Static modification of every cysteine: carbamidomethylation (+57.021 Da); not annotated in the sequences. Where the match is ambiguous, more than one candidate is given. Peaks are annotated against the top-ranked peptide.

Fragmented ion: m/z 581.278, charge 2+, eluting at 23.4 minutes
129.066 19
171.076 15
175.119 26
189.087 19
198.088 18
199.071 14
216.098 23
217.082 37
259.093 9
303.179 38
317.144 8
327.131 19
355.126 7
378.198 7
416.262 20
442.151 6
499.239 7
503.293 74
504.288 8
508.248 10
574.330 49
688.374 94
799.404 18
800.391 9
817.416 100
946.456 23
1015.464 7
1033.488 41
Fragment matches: y1 = 175.12 | y2 = 303.18 | y3 = 416.26 | y4 = 503.29 | y5 = 574.33 | y6 = 688.37 | y7 = 817.42 | y8 = 946.46 | y9 = 1033.49 | b2 = 129.07 | b3 = 216.10 | y7-H2O = 799.40 | y7-NH3 = 800.39 | y9-H2O^2 = 508.25 | b3-H2O = 198.09 | b4-H2O = 327.13 | int(SE-CO) = 189.09 | int(SE-H2O) = 199.07 | int(SE) = 217.08 | int(EE) = 259.09
Best hit: GASEENASIQR
Match probability: 99%
Chemical formula: C45H76N16O20 | Explained intensity: 91% | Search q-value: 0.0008 | Species: Ramazzottius varieornatus | Peptide ends: one end was not made by the enzyme | Order not fixed by the main ion series: G1-A2

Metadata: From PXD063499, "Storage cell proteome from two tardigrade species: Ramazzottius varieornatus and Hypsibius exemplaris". Species listed for the study: Ramazzottius varieornatus and Hypsibius exemplaris. Protease for the digest: trypsin. Instrument: Orbitrap Exploris 480, HCD.